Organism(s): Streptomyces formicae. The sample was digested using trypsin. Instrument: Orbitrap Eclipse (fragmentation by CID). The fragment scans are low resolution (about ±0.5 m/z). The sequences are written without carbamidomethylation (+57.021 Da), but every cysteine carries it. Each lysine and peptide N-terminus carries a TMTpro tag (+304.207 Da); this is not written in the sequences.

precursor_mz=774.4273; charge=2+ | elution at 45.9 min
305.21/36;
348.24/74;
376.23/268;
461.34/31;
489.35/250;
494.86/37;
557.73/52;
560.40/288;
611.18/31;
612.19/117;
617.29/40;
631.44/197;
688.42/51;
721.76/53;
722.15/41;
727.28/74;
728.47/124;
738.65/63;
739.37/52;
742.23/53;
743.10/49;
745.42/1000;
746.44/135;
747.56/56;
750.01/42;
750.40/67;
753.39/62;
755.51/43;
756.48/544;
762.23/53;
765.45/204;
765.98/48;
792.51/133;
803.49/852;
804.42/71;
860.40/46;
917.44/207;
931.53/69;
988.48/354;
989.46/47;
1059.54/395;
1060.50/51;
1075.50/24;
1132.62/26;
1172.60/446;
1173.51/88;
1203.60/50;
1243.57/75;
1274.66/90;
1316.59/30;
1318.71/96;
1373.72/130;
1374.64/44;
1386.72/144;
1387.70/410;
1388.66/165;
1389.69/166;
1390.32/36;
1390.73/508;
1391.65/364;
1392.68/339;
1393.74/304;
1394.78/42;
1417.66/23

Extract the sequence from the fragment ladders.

The precursor ion at m/z 774.4273 carries charge 2+, so its neutral mass is 1546.840 Da.

y ions: C-terminus first, starting mass water plus a proton (19.018):
y ion 617.29: +598.27 = an unassigned stretch
y ion 745.42: +128.13 = Q
y ion 860.40: +114.98 = D
y ion 917.44: +57.04 = G
y ion 988.48: +71.04 = A
y ion 1059.54: +71.06 = A
y ion 1172.60: +113.06 = L/I
What remains between the final y ion and the whole peptide (MH+)? 375.25 = A with the terminal +304.21

The b series goes from the N-terminus, and its starting value is a proton (1.007):
b1 376.23: +375.22 = A with the terminal +304.21
b2 489.35: +113.12 = L/I
b4 631.44: +142.09 = perhaps A + A
b5 688.42: +56.98 = G
b6 803.49: +115.07 = D
b7 931.53: +128.04 = Q
b9 1075.50: +143.97 = a gap that may be G + S (this step gives no order)
b10 1132.62: +57.12 = G
b11 1203.60: +70.98 = A
b12 1274.66: +71.06 = A
b13 1373.72: +99.06 = V
Taking water and the last b ion from MH+ leaves 156.12 = R

Putting the steps together: ALAAGDQ[143.97]GAAVR. This is not a full sequence. Mass does not tell L from I, so L stands for either.

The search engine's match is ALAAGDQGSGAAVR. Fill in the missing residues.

143.97: GS, 144.053 by calculation
Its calculated mass is 1546.839 Da, and the precursor gives 1546.840.

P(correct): 0.99
Interpreted peaks:
y8 745.42
b6 803.49
y13 1172.60
y12 1059.54
y11 988.48
b3 or y6 560.40
b1 376.23
b2 489.35
y10 917.44
p-18^2+ 765.45
b4 631.44
y8 13C 746.44
b13 1373.72
y8-17 728.47
b12 1274.66
y13 13C 1173.51
a1 348.24
b6 13C 804.42
b7 931.53
b5 688.42
y12 13C 1060.50
b11 1203.60
y11 13C 989.46
y9 860.40
b13 13C 1374.64
y7 617.29
y11^2+ 494.86
a2 461.34
b10 1132.62
b9 1075.50